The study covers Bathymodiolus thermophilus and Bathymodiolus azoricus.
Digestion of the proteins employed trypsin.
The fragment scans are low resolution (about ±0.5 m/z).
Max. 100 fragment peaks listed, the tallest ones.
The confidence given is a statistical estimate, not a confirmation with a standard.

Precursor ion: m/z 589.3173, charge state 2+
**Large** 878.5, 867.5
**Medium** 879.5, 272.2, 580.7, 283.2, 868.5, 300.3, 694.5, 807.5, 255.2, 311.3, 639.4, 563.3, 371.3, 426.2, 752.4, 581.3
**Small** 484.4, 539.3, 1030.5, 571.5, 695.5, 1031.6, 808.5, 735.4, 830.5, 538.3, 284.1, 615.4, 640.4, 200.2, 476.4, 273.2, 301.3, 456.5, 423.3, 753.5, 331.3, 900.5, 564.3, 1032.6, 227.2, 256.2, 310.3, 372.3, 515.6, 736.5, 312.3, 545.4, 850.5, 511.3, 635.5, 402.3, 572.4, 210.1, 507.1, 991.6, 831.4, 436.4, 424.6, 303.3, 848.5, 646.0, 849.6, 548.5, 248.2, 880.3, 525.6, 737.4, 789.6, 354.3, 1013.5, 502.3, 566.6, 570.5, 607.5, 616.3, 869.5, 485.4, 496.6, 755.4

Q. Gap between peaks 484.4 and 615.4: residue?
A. The difference is 131.0, which corresponds to methionine (M), residue mass 131.0.

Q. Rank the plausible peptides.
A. WIALMSDLTK
Reliability: 99%
Runners-up: n/a

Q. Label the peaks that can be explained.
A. a2 = 272.2, b2-NH3 = 283.2, b2 = 300.3, b3 = 371.3, b3 13C = 372.3, a4 = 456.5, y4 = 476.4, b4 = 484.4, b4 13C = 485.4, y5 = 563.3, y5 13C = 564.3, precursor-H2O²⁺ = 580.7, precursor-NH3²⁺ = 581.3, b5 = 615.4, b5 13C = 616.3, y6 = 694.5, y6 13C = 695.5, y7 = 807.5, y7 13C = 808.5, y8 = 878.5, y8 13C = 879.5, b9 = 1031.6, b9 13C = 1032.6

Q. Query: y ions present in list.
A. y4, y5, y6, y7 and y8.

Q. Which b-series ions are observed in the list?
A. b2, b3, b4, b5 and b9.

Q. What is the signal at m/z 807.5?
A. m/z 807.5: y7, the last 7 residues (LMSDLTK), charge 1+.

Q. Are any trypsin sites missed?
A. No, none.